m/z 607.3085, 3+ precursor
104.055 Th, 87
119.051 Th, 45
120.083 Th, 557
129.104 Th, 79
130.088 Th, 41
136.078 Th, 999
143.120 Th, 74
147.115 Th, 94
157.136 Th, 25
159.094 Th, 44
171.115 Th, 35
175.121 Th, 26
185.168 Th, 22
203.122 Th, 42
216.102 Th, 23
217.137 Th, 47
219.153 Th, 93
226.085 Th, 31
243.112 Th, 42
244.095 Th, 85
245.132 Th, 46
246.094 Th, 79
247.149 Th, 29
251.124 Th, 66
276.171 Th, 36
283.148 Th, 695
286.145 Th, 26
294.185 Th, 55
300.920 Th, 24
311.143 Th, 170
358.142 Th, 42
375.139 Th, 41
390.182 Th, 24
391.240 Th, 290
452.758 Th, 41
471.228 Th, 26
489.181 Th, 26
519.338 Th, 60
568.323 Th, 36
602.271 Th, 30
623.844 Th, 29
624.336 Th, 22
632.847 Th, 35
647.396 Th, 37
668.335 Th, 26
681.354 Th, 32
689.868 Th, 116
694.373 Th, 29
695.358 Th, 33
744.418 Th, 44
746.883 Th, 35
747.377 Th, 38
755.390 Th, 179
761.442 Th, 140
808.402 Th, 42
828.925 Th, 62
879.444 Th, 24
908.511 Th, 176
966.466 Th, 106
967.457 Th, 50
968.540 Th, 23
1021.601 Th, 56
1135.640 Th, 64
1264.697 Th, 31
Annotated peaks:
mz,ion
104.055,immonium M
120.083,immonium F
129.104,y1-18
130.088,y1-17
136.078,immonium Y
147.115,y1
216.102,internal NE-28
217.137,internal PF-28
226.085,internal NE-18
243.112,internal NQ
244.095,internal NE
245.132,internal PF
246.094,internal MN
283.148,a2
294.185,y2
311.143,b2
358.142,internal NEN
375.139,internal MNE
390.182,internal FNQ
391.240,y3
471.228,internal NENL
489.181,internal MNEN
519.338,y4
568.323,y9^2+
623.844,y10-18^2+
624.336,y10-17^2+
632.847,y10^2+
647.396,y5
681.354,y11-17^2+
689.868,y11^2+
744.418,y6-17
746.883,y12-17^2+
755.390,y12^2+
761.442,y6
828.925,y13^2+
908.511,y7
1021.601,y8
1135.640,y9
1264.697,y10
Leading candidate: YFMNENLFNQKPFK
ID confidence: confident, 99%
Mods: none
Monoisotopic mass: 1818.8763 Da
Precursor error: +15.0 ppm
Explained intensity: 82%
Species: Carnobacterium divergens
Residues the ladder does not order: none

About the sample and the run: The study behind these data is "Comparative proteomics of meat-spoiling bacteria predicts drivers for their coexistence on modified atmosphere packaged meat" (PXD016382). The enzyme used for digestion was trypsin. MS2 spectra: HCD, acquired on Q Exactive HF-X.